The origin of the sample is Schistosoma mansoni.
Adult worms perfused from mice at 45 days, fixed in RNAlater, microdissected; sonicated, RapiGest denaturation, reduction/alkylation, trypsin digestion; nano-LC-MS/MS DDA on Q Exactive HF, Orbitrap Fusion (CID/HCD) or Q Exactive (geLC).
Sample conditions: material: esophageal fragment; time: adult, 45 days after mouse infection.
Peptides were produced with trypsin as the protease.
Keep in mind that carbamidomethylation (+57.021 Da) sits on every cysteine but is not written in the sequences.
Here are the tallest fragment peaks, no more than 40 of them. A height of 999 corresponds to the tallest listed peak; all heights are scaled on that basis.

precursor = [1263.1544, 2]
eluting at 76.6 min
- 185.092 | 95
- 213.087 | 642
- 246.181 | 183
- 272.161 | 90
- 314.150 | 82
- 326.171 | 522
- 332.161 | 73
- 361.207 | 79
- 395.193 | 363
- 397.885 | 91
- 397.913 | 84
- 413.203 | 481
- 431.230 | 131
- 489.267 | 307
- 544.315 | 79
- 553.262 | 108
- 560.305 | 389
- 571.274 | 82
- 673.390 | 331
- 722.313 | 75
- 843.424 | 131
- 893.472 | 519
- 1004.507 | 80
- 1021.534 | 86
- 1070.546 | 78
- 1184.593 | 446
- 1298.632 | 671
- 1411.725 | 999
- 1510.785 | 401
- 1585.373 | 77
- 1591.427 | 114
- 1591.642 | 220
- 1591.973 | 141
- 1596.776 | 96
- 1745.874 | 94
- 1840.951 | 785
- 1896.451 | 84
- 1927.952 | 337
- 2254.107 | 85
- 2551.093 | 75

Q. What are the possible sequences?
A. SAIPDLSPSFVINYQGYLAGADVK (confidence 95%)

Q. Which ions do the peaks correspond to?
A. 185.092 = SP internal; 213.087 = PD internal; 246.181 = y2; 272.161 = b3; 314.150 = PSF-H2O internal; 326.171 = IPD internal; 332.161 = PSF internal; 361.207 = y3; 413.203 = PDLS internal; 431.230 = PSFV internal; 489.267 = y5; 544.315 = PSFVI internal; 560.305 = y6; 673.390 = y7; 893.472 = y9; 1004.507 = y10-NH3; 1021.534 = y10; 1070.546 = y20-NH3++; 1184.593 = y11; 1298.632 = y12; 1411.725 = y13; 1510.785 = y14; 2254.107 = y21

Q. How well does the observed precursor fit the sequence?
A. We calculate m/z 1263.1498, so the error is +3.7 ppm.